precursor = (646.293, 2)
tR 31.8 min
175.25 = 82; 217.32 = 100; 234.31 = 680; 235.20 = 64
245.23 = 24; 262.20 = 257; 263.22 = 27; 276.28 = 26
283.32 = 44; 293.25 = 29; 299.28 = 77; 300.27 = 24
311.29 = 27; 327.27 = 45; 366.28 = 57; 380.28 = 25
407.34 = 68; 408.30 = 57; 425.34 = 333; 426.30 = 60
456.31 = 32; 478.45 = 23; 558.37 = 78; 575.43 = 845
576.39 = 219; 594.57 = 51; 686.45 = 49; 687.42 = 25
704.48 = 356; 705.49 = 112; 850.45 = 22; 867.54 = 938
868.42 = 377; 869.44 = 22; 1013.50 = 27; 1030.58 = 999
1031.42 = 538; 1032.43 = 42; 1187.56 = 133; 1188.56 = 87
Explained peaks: 175.25 [y1]; 276.28 [y2]; 478.45 [y4]; 575.43 [y5]; 704.48 [y6]; 867.54 [y7]; 1030.58 [y8]; 262.20 [b2]; 425.34 [b3]; 558.37 [y5-NH3]; 686.45 [y6-H2O]; 850.45 [y7-NH3]; 1013.50 [y8-NH3]; 245.23 [b2-NH3]; 234.31 [a2]; 426.30 [b3 isotope]; 576.39 [y5 isotope]; 705.49 [y6 isotope]; 868.42 [y7 isotope]; 1031.42 [y8 isotope]
Ranked matches:
* NFYYEPAMTR: firm
Modifications: none; Molecular formula: C59H82N14O17S; Theoretical neutral mass: 1290.5703 Da; Explained intensity: 85%; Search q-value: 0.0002

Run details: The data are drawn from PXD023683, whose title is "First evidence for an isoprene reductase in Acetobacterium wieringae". The sample: organism: enrichment culture (Acetobacterium wieringae and Comamonas sp.); material: cells; medium: H2/bicarbonate minimal medium; treatment: no isoprene; time: 10 days. The digestion used trypsin. Recorded with HCD fragmentation (instrument: Orbitrap Fusion Lumos). The fragment scans are low resolution (about ±0.5 m/z).